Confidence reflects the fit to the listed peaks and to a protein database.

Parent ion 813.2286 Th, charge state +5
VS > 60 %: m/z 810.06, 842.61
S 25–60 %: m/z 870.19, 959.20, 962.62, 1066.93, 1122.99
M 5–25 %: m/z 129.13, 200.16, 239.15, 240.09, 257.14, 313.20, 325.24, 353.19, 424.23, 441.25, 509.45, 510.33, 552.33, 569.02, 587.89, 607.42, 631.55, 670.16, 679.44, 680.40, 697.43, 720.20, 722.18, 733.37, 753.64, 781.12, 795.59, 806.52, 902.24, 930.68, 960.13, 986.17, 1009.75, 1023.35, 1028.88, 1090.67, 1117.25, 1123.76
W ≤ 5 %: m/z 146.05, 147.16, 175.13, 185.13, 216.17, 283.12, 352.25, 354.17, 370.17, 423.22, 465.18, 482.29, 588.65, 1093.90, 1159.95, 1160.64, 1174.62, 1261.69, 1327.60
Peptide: QQLAQQPANGAAPLKEDAVSKGPSAPFVSPHSSTRPPPAK
Posterior probability: 99%
Modifications: none; Formula: C178H285N53O56; Calculated monoisotopic mass: 4061.1083 Da; Bonds covered: 13 of 39; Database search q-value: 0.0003; Protein: 28S rRNA (cytosine-C(5))-methyltransferase (Nop2, Q922K7); Residues: 739-778; Species: Mus musculus; Measured neutral mass: 4061.107 Da; Order taken from the database: P7-N9, G10-A11, P13-E16, D17-K21, P23-V28, P30-R35, P36-K40
Fragment annotation: 962.62 is y28+++, 1122.99 is y34+++, 959.20 is y19++, 1066.93 is y21++ or y32+++, 806.52 is y24+++, 353.19 is b3-NH3+, 986.17 is y29+++, 930.68 is y18++, 257.14 is b2+, 129.13 is y1-H2O+ or b2++, 1028.88 is y31+++, 240.09 is b2-NH3+, 424.23 is b4-NH3+, 679.44 is b6-H2O+, 441.25 is b4+, 509.45 is y5+, 239.15 is b2-H2O+, 587.89 is y11++, 631.55 is y12++, 697.43 is b6+, 552.33 is b5-NH3+, 200.16 is y2-H2O+, 1174.62 is y11+, 354.17 is b3-NH3+ iso1, 370.17 is b3+, 1261.69 is y12+, 1160.64 is b12-H2O+, 352.25 is b3-H2O+, 423.22 is b4-H2O+

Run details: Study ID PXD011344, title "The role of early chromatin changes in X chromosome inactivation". The sample was obtained from Mus musculus. Sample details: strain: TX1072 female embryonic stem cell line or derived clone; material: embryonic stem cell nuclear extract; extract: anti-FLAG immunoprecipitation, on-bead digest. The proteins underwent trypsin digestion. Instrument: Orbitrap Fusion, HCD. Expect fragment mass errors of up to 0.5 m/z.